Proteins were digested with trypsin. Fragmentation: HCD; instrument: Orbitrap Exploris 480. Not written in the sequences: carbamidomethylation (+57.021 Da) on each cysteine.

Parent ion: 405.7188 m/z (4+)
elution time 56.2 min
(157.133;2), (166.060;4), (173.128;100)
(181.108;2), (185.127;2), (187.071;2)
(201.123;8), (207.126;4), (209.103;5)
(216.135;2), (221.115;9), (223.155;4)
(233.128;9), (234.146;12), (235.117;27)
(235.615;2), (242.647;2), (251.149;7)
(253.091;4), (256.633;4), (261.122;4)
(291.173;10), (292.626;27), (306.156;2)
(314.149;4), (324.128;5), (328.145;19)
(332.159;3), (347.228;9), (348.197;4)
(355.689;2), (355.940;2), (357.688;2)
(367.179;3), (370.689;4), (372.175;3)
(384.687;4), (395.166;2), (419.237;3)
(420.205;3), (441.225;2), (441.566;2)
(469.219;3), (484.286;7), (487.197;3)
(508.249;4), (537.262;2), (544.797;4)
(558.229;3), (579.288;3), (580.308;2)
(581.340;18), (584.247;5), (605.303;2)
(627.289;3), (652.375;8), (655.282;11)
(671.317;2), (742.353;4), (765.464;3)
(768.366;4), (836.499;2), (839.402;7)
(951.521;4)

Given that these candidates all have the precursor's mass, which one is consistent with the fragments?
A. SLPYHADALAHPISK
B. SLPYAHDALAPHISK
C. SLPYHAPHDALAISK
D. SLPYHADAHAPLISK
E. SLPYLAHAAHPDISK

B: SLPYAHDALAPHISK. In terms of matched b and y ions, the counts are 11 for A, 14 for B, 6 for C, 8 for D and 5 for E.

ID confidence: 99%
Identified fragments: y2+ at 234.146, y3+ at 347.228, y4+ at 484.286, y4++ at 242.647, y5+ at 581.340, y5++ at 291.173, y6+ at 652.375, y7+ at 765.464, y8+ at 836.499, y9+ at 951.521, y10++ at 544.797, y11++ at 580.308, y12+++ at 441.566, y13++++ at 355.689, b2+ at 201.123, y2-H2O+ at 216.135, a2+ at 173.128, internal-AL-CO at 157.133, internal-AH-CO at 181.108, internal-AL at 185.127, internal-DA at 187.071, internal-PH-CO at 207.126, internal-AH at 209.103, internal-HI-CO at 223.155, internal-PY-CO at 233.128, internal-PH at 235.117, internal-HI at 251.149, internal-HD at 253.091, internal-PY at 261.122, internal-APH at 306.156, internal-AHD at 324.128, internal-PYA at 332.159, internal-AHDA at 395.166, internal-LAPH at 419.237, internal-PYAH at 469.219, internal-PYAHD at 584.247, internal-PYAHDA at 655.282, y13++++ isotope at 355.940